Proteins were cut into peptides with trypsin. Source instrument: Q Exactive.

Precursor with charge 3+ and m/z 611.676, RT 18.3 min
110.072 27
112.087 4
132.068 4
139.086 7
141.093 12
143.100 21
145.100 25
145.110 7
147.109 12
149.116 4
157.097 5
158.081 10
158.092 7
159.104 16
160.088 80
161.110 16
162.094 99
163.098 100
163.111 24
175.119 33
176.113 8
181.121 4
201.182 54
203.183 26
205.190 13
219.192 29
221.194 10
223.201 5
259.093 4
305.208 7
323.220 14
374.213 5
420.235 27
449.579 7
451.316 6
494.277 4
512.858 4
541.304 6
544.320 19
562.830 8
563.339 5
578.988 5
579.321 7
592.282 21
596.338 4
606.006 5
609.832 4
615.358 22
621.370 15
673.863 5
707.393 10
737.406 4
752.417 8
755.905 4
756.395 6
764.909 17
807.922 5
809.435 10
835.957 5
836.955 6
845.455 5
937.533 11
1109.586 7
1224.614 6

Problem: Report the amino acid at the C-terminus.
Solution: That is arginine (R).

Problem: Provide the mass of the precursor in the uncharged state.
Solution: 1832.006 Da; that is (m/z − 1.00728) times 3.

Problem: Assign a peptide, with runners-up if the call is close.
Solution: [iTRAQ8plex]-N[Deamidated]GDK[iTRAQ8plex]GHAGLAGAR (99%)

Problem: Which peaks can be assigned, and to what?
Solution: 175.119 = y1; 374.213 = y4; 544.320 = y6; 615.358 = y7; 752.417 = y8; 809.435 = y9; 621.370 = y10++; 707.393 = y12++; 420.235 = b1; 592.282 = b3; 541.304 = b5++; 609.832 = b6++; 673.863 = b8++; 158.092 = y1-NH3; 606.006 = precursor-NH3+++; 110.072 = Imm-H; 112.087 = Imm-R-NH3; 305.208 = whole tag

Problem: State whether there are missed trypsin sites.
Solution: Cleavage was missed after K4, for a total of 1.

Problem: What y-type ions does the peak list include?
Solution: y1, y4, y6, y7, y8, y9, y10 and y12.

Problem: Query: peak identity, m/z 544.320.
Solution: m/z 544.320 represents y6, namely the last 6 residues (GLAGAR), charge 1+.

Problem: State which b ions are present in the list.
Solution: b1, b3, b5, b6 and b8.